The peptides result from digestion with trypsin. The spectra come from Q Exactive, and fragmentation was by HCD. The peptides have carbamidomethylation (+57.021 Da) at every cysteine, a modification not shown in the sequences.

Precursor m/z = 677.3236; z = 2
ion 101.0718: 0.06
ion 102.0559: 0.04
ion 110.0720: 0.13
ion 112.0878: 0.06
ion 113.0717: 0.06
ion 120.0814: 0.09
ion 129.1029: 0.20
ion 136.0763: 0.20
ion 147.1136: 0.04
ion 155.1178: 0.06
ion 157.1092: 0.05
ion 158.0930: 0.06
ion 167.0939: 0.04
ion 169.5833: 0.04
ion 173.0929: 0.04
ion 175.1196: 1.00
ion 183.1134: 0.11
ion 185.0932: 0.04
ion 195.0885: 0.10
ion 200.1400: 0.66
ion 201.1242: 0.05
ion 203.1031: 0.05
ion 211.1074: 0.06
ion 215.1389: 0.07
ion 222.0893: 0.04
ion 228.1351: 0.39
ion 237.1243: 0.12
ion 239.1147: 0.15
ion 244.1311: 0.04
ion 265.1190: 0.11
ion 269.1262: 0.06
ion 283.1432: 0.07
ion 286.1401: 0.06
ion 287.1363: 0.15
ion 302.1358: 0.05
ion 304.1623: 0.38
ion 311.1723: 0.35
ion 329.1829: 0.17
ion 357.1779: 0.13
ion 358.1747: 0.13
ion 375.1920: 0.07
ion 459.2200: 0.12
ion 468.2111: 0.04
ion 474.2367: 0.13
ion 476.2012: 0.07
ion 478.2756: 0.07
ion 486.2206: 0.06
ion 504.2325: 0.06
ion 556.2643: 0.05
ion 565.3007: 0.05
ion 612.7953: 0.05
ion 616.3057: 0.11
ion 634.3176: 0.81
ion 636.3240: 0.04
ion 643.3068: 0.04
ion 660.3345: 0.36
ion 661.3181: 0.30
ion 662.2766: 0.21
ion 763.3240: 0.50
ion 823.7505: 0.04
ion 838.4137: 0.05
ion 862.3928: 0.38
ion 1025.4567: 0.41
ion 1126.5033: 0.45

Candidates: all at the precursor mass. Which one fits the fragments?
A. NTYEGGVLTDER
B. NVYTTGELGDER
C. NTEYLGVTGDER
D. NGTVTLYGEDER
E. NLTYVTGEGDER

It is E, NLTYVTGEGDER. b and y ions with a match: 2 for A, 3 for B, 3 for C, 2 for D and 9 for E.

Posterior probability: 99%
Assignments: imm. E at 102.06, imm. R-NH3 at 112.09, imm. Y at 136.08, y1-H2O at 157.11, y1-NH3 at 158.09, y1 at 175.12, int. VT-H2O at 183.11, a2 at 200.14, int. VT at 201.12, b2-NH3 at 211.11, int. LT at 215.14, b2 at 228.14, int. TY-CO at 237.12, int. TY at 265.12, y2-NH3 at 287.14, y2 at 304.16, b3-H2O at 311.17, b3 at 329.18, b4-H2O at 474.24, y6 at 662.28, y7 at 763.32, y8 at 862.39, y9 at 1025.46, y10 at 1126.50